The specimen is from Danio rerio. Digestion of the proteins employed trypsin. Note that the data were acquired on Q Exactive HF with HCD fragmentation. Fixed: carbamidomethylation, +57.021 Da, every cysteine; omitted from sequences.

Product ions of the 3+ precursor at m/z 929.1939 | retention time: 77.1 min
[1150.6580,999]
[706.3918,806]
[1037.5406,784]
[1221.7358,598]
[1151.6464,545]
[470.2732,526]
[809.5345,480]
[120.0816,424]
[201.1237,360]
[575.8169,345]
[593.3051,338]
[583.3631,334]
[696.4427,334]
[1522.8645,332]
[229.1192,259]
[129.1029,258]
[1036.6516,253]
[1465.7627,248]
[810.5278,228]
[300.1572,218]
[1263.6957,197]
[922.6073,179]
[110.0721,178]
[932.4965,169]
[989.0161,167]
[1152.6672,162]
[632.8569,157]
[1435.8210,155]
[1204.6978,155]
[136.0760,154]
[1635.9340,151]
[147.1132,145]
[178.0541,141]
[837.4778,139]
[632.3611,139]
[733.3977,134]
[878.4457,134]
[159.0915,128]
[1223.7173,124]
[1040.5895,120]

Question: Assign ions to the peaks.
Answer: 147.11 (y1+ +K) | 470.27 (y4+ +SHV) | 583.36 (y5+ +I) | 696.44 (y6+ +I) | 809.53 (y7+ +L) | 922.61 (y8+ +L) | 1036.65 (y9+ +N) | 1221.74 (y11+ +AN) | 1435.82 (y13+ +DV) | 1522.86 (y14+ +S) | 1635.93 (y15+ +L) | 1040.59 (y19++) | 229.12 (b2+ +DI) | 300.16 (b3+ +A) | 593.31 (b6+ +VGH) | 706.39 (b7+ +I) | 1037.54 (b10+ +PSF) | 575.82 (b11++ +I) | 1263.70 (b12+ +L) | 632.36 (b12++) | 1465.76 (b14+ +SD) | 733.40 (b14++) | 932.50 (b18++) | 989.02 (b19++ +L) | 129.10 (y1-H2O+) | 1204.70 (y11-NH3+) | 201.12 (a2+) | 110.07 (imm. H) | 120.08 (imm. F) | 632.86 (b12++ M+1)

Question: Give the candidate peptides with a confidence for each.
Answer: DIAVGHIPSFILSDVANNLLIISHVK [0.99]

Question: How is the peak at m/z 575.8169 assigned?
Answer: m/z 575.8169 is labelled b11++, which refers to the first 11 residues (DIAVGHIPSFI), charge 2+.

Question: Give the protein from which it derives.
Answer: Leucine-rich PPR motif-containing protein, mitochondrial (lrpprc, A0A8N1TT16), residues 1132 to 1157.

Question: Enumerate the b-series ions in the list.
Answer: b2, b3, b6, b7, b10, b11, b12, b14, b18 and b19.

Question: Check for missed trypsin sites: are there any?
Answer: Missed cleavages: none.